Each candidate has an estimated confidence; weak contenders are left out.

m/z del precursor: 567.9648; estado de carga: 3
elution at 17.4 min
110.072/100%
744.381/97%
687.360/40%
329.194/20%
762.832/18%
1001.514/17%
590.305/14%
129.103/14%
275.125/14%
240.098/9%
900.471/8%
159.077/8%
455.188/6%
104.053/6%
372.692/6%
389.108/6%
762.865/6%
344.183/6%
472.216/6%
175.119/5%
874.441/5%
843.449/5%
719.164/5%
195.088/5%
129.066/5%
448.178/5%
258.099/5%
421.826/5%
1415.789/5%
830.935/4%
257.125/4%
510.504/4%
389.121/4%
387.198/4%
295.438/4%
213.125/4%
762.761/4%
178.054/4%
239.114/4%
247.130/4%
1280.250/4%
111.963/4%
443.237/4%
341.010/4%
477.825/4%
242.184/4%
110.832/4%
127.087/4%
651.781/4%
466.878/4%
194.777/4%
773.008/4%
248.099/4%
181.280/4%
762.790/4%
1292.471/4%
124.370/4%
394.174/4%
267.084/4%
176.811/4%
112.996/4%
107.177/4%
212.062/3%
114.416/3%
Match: [+42.0106]-LTSQTKTGVGPFNPGR (probable)
Mods: acetylation on the N-terminus; Elemental formula: C74H120N22O24; Share of listed intensity explained: 38%; Backbone bonds with an ion: 10 of 15; Source protein: Zinc finger MYM-type protein 2 (ZMYM2, Q9UBW7); Stretches of unproven order: L1-S3, Q4-K6, P14-G15
Peak assignments: {"175.119": "y1", "329.194": "y3", "443.237": "y4", "590.305": "y5", "687.360": "y6", "744.381": "y7", "372.692": "y7(2+)", "843.449": "y8", "900.471": "y9", "1001.514": "y10", "344.183": "b3"}

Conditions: The sample comes from Homo sapiens. Conditions of this sample: strain: U2OS; material: cells; extract: SUMO-modified peptides enriched; method: Q Exactive HF, fractionated; fraction: fraction 5. The experiment used HCD for fragmentation.